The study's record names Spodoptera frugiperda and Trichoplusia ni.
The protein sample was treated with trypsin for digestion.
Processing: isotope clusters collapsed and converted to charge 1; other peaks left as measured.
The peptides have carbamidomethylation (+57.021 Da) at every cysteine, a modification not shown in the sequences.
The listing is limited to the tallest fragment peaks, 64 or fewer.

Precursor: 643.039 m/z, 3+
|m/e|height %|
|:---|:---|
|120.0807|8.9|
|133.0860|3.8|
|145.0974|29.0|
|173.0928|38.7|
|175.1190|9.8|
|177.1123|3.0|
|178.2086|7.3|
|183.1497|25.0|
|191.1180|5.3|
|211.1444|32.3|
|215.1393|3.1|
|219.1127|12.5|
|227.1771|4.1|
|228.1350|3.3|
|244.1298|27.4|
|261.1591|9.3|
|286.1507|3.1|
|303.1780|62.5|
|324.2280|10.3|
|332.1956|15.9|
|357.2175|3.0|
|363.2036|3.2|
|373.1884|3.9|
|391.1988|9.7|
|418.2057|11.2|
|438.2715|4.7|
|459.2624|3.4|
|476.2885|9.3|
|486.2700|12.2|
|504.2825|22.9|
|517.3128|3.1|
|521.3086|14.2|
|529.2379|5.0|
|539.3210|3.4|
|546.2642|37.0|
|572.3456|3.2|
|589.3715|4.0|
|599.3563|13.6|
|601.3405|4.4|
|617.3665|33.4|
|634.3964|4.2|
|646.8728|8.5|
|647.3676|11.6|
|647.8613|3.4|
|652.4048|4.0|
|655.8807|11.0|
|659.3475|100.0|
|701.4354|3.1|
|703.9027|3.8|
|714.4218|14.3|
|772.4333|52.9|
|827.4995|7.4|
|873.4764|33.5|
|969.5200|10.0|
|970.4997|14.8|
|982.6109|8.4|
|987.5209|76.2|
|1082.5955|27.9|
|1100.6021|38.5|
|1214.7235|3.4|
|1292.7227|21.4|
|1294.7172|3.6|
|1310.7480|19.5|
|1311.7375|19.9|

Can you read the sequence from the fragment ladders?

The 3+ precursor at m/z 643.039 corresponds to a neutral mass of 1926.095 Da.

The y ladder begins at 19.018 (water plus a proton) and is read from the C-terminus:
y1 175.1190: +156.1012 = R
y2 303.1780: +128.0590 = Q
y3 418.2057: +115.0277 = D
y4 546.2642: +128.0585 = Q
y5 659.3475: +113.0833 = L/I
y6 772.4333: +113.0858 = L/I
y7 873.4764: +101.0431 = T
y8 987.5209: +114.0445 = N
y9 1100.6021: +113.0812 = L/I
y11 1310.7480: +210.1459 = a gap, perhaps L/I + P
From the end of the y ladder to the whole peptide (MH+): 616.35 = a gap (residues unknown)

The b ions, taken from the N-terminus, build up from a proton (1.007):
b2 173.0928: +172.0855 = a gap, perhaps A + T
b3 244.1298: +71.0370 = A
b4 391.1988: +147.0690 = F
b5 504.2825: +113.0837 = L/I
b6 617.3665: +113.0840 = L/I
b7 714.4218: +97.0553 = P
b8 827.4995: +113.0777 = L/I

Sequence with mass gaps: [172.0855 Da]AFLLPLLNTLLQDQR. Read L as L or I.

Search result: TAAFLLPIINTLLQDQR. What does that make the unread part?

- TA: calculated 172.085, observed 172.0855
Total: 1926.094 Da calculated, 1926.095 Da from the precursor.

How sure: 99%
Peak identities: 175.1190 (y1), 303.1780 (y2), 418.2057 (y3), 546.2642 (y4), 659.3475 (y5), 772.4333 (y6), 873.4764 (y7), 987.5209 (y8), 1100.6021 (y9), 1310.7480 (y11), 655.8807 (y11^2), 173.0928 (b2), 244.1298 (b3), 391.1988 (b4), 504.2825 (b5), 617.3665 (b6), 714.4218 (b7), 827.4995 (b8), 286.1507 (y2-17), 529.2379 (y4-17), 969.5200 (y8-18), 970.4997 (y8-17), 1082.5955 (y9-18), 1292.7227 (y11-18), 646.8728 (y11-18^2), 647.3676 (y11-17^2), 703.9027 (y12-17^2), 373.1884 (b4-18), 486.2700 (b5-18), 599.3563 (b6-18), 145.0974 (a2), 363.2036 (a4), 476.2885 (a5), 589.3715 (a6), 183.1497 (internal LP-28), 191.1180 (internal AF-28), 211.1444 (internal LP), 215.1393 (internal TL), 219.1127 (internal AF), 227.1771 (internal LL), 228.1350 (internal IN), 261.1591 (internal FL), 324.2280 (internal LLP), 332.1956 (internal AFL), 438.2715 (internal PIIN), 539.3210 (internal PIINT), 652.4048 (internal PIINTL), 120.0807 (F immonium)